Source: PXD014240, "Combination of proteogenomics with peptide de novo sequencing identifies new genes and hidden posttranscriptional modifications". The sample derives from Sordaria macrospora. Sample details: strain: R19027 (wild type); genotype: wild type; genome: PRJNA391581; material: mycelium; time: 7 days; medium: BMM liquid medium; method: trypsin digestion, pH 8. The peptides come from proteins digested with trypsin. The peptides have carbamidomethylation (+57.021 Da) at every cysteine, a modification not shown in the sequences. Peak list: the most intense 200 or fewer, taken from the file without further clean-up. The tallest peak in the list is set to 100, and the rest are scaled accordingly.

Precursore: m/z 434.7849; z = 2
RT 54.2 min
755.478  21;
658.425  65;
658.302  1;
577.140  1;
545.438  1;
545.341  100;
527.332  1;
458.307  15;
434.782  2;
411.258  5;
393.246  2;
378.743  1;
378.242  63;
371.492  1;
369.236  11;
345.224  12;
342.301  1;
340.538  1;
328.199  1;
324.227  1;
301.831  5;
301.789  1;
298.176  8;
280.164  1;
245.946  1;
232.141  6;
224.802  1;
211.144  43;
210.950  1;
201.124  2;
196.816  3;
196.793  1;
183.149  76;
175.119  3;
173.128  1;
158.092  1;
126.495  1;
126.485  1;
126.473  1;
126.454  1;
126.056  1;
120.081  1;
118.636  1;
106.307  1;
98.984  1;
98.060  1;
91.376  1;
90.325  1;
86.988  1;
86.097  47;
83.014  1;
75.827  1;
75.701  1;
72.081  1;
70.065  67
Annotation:
70.065,imm P
86.097,imm L/I
158.092,y1-17
173.128,int(LS-28)
175.119,y1
183.149,a2
201.124,int(LS)
211.144,b2
232.141,y2
280.164,int(PLS-18)
298.176,int(PLS)
324.227,b3
328.199,y3-17
345.224,y3
369.236,y7-18^2
378.242,y7^2
378.743,y7^2 isotope
393.246,b4-18
411.258,b4
434.782,p^2
458.307,y4
527.332,y5-18
545.341,y5
658.425,y6
755.478,y7
Assignment: LPLSLIGR (0.99)
Mods: none
Monoisotopic mass: 867.5542 Da
Mass error: +1.2 ppm
Intensity explained: 94%
Bonds covered: 7 of 7
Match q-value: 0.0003
Protein: Thioredoxin domain-containing protein (SMACR_01003, A0A8S8ZHF7)
Residues: 467-474